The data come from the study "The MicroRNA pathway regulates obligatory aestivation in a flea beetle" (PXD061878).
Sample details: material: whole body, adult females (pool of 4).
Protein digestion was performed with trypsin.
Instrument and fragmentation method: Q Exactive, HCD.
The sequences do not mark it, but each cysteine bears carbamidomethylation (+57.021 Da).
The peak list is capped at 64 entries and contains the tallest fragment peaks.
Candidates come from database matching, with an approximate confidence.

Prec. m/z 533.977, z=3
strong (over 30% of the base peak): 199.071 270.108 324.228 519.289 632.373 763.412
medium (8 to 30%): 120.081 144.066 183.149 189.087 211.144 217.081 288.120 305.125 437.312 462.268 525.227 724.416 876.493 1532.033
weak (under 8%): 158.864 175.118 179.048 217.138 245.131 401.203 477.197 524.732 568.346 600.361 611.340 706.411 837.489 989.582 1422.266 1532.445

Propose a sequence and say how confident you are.
DTAIPLLLMLGSSLR - 0.99

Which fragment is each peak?
y1+ 175.118
int(IP-CO) 183.149
a2+ 189.087
b2-H2O+ 199.071
int(IP) 211.144
b2+ 217.081
int(LM-CO) 217.138
int(LM) 245.131
b3-H2O+ 270.108
b3+ 288.120
int(IPL) 324.228
b4+ 401.203
int(IPLL) 437.312
y4+ 462.268
y5+ 519.289
y11++ 600.361
b6+ 611.340
y6+ 632.373
b7-H2O+ 706.411
b7+ 724.416
y7+ 763.412
y8+ 876.493
y9+ 989.582

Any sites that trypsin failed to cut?
Missed cleavages: none.

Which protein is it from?
THO complex subunit 2 (PSYICH_LOCUS4757, A0A9P0CRP1), residues 428 to 442.

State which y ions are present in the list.
y1, y4, y5, y6, y7, y8, y9 and y11.